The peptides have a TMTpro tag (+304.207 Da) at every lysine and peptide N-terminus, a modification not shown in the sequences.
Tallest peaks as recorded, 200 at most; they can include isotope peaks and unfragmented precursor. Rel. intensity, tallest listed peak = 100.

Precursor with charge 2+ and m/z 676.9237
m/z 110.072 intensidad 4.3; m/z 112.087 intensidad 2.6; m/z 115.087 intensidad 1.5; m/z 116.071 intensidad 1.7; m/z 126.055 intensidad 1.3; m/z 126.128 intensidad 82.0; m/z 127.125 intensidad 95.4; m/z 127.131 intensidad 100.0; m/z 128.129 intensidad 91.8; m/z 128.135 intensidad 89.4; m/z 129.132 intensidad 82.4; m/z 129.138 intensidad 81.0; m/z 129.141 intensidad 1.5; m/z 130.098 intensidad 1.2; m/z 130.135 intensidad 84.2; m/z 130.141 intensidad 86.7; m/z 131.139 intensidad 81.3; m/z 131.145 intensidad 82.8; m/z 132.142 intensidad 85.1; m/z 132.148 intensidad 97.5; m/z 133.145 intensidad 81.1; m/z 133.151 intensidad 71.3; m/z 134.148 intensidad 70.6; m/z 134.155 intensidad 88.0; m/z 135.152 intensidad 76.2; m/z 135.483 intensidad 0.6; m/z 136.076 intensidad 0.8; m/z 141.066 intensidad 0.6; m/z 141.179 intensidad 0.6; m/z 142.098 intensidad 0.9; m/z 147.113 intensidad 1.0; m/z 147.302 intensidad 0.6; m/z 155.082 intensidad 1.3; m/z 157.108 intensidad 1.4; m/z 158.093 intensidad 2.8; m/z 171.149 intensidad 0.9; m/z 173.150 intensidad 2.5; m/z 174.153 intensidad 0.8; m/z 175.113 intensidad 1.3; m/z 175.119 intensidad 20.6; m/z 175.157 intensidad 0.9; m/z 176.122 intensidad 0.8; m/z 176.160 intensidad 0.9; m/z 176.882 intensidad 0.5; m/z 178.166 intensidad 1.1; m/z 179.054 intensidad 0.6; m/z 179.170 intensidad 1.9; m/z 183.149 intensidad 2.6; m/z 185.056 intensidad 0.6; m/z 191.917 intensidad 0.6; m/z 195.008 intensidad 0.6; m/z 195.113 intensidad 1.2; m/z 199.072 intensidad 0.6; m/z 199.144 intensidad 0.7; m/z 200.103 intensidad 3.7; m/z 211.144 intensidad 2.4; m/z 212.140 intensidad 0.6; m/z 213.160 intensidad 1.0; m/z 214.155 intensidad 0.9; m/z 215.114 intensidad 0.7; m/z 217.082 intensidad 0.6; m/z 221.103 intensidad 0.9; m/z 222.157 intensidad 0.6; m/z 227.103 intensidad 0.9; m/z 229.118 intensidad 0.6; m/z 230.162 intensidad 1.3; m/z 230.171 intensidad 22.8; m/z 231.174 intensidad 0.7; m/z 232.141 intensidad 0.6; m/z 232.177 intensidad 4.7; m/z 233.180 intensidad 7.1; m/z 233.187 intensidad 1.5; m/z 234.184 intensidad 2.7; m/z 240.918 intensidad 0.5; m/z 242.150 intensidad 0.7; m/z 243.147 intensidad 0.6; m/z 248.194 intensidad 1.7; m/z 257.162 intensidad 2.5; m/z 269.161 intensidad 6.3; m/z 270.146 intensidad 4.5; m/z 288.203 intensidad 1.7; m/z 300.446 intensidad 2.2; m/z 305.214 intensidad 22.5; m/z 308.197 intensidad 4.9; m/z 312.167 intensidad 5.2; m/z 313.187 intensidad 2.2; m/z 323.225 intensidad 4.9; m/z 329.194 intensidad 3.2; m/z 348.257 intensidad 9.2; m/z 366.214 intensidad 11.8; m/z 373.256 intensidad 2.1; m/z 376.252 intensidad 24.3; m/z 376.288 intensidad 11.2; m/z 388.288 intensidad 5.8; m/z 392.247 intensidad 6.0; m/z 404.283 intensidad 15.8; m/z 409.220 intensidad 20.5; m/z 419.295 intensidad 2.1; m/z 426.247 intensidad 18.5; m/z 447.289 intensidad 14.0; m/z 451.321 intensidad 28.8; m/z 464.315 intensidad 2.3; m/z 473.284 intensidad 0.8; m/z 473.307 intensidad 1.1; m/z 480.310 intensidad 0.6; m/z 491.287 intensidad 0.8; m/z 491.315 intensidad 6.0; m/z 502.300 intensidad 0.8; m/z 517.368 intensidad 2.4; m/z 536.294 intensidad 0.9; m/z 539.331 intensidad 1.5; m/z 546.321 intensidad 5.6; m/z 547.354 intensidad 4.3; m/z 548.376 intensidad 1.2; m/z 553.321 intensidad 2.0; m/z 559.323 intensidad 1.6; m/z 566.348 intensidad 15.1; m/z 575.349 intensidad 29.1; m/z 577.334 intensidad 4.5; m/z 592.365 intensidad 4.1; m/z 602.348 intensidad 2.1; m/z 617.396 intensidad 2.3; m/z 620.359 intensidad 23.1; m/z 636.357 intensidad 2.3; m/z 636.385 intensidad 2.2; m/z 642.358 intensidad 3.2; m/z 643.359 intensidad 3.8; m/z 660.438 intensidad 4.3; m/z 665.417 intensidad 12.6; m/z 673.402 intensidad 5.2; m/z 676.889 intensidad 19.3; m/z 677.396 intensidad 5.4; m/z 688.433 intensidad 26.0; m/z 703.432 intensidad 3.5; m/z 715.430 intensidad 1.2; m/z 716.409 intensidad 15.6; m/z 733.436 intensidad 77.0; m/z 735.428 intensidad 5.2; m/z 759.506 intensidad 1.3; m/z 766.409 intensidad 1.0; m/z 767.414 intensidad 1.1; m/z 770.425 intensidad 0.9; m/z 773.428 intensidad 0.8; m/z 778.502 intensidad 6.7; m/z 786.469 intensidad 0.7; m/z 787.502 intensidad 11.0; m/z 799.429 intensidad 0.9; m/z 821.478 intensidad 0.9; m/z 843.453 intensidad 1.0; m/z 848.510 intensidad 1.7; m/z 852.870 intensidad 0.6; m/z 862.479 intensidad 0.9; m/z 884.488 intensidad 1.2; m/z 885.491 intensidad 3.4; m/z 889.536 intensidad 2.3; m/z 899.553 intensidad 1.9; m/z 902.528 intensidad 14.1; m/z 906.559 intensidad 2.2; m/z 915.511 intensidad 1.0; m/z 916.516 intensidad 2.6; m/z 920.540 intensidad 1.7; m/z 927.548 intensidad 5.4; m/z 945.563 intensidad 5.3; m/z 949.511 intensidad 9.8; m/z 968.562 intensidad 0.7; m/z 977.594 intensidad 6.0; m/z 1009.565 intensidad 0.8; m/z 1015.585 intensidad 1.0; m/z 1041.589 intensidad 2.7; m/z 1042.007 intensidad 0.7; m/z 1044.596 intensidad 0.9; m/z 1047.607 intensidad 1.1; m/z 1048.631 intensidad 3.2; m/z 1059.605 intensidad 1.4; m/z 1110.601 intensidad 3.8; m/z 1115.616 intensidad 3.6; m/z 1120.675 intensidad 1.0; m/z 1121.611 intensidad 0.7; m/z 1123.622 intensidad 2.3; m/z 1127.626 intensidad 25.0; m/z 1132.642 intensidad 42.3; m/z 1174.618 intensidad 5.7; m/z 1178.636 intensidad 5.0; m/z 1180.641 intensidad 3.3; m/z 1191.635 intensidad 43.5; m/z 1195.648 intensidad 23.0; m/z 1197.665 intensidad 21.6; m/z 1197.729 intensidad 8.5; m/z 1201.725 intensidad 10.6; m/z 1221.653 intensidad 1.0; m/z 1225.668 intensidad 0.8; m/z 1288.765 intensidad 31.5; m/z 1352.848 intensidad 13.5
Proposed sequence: AAQLVDK
How sure: 98%
Formula: C48[13C]14H107N11[15N]4O17; Monoisotopic mass: 1351.8320 Da; Mass error: +0.6 ppm; Bonds covered: 6 of 6; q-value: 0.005; From protein: BOS complex subunit NCLN (NCLN, Q969V3); Position in protein: 465-471; Precursor neutral mass: 1351.833 Da; Residues the ladder does not order: none
Fragment annotation:
mz,ion
126.128,tag reporter
127.125,tag reporter
127.131,tag reporter
128.129,tag reporter
128.135,tag reporter
129.132,tag reporter
129.138,tag reporter
129.141,tag reporter
130.135,tag reporter
130.141,tag reporter
131.139,tag reporter
131.145,tag reporter
132.142,tag reporter
132.148,tag reporter
133.145,tag reporter
133.151,tag reporter
134.148,tag reporter
134.155,tag reporter
135.152,tag reporter
305.214,intact tag
313.187,int. AQL
348.257,a_1
376.252,b_1
419.295,a_2
447.289,b_2
451.321,y_1
547.354,a_3
566.348,y_2
575.349,b_3
660.438,a_4
665.417,y_3
688.433,b_4
759.506,a_5
778.502,y_4
787.502,b_5
889.536,y_5-NH3
902.528,b_6
906.559,y_5
977.594,y_6
1352.848,parent

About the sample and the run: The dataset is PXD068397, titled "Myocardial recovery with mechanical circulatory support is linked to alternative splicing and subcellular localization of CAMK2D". Origin (species): Homo sapiens. Protein digestion was performed with trypsin. Acquisition was done on Q Exactive HF-X. Peaks come from MaxQuant's processed lists, in which most multiply charged fragments are given as 1+.